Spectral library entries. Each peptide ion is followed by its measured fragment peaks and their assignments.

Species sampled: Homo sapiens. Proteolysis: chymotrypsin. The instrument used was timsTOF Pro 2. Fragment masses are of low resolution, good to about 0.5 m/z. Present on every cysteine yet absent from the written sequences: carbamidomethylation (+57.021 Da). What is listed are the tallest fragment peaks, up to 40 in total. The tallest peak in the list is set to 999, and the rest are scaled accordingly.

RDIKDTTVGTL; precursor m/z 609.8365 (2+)
356.23 144
371.26 169 y4-H2O
385.26 246 b3
389.27 204 y4
397.74 336
402.25 214
402.28 250
420.27 176
426.25 207
447.27 144
447.77 177
451.29 380
451.79 436
465.29 323 b8^2 or y9-H2O^2
476.28 154
484.79 173
485.78 219
494.30 190
495.28 190 b4-H2O
508.81 171
513.34 330 b4
526.31 392
527.30 151
530.82 226
535.31 999
535.81 370
536.31 477
544.32 475 b10^2
553.32 270
577.85 188
587.85 166
600.85 884 precursor-H2O^2
601.36 647
601.85 410
628.36 462 b5
711.05 147
830.44 600 b7
901.51 371
929.50 451 b8
986.52 479 b9
Match probability: 0.99

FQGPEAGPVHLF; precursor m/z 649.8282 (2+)
276.17 328 b2
334.19 131
345.21 84
367.20 95
437.25 85
437.74 102
451.76 99
496.78 91
502.28 88
503.25 157
505.24 100
510.77 96
510.78 108 b10^2
510.79 89
519.29 96
524.23 84
558.82 88
567.31 92 b11^2 or y11-H2O^2
576.31 146 y11^2
602.31 133 a6
612.37 220 y5
613.38 112 y5 13C
630.31 122 b6
632.84 109
641.85 92
654.34 90
669.39 372 y6
669.41 202
740.42 412 y7
858.46 123
902.46 153
949.46 198
966.50 263 y9
992.50 92 a10
993.51 87
1020.49 500 b10
1021.49 239 b10 13C
1023.52 999 y10
1024.52 483 y10 13C
1133.56 125 b11
Match probability: 0.99